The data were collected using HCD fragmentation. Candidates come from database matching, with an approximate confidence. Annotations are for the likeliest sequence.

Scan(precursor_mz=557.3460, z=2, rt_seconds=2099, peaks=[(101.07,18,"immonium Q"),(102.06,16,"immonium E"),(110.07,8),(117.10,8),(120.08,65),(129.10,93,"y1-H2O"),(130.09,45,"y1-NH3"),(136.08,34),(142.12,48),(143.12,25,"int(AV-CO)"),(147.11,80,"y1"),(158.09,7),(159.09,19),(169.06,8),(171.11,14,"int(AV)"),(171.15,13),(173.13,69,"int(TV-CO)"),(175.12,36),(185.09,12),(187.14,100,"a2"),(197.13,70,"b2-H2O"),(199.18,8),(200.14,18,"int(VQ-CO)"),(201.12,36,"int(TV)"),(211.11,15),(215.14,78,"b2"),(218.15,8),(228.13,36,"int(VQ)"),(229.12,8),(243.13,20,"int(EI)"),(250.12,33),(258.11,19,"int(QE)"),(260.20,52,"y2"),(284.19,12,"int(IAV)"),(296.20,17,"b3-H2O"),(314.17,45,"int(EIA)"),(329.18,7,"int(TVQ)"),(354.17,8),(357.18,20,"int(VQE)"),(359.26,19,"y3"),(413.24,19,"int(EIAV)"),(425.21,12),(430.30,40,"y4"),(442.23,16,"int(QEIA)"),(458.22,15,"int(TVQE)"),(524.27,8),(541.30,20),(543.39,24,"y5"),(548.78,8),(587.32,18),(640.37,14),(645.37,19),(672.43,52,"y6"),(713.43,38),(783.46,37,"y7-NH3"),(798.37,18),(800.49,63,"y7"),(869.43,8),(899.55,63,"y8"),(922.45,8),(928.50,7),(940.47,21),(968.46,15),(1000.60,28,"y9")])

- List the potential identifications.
  ITVQEIAVLK
Chance of being right: 99%
Other contenders: none

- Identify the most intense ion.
  m/z 187.14 is due to a2, that is, the first 2 residues (IT), charge 1+, minus CO.

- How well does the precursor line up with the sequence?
  The calculated m/z comes out at 557.3475, for an error of -2.7 ppm.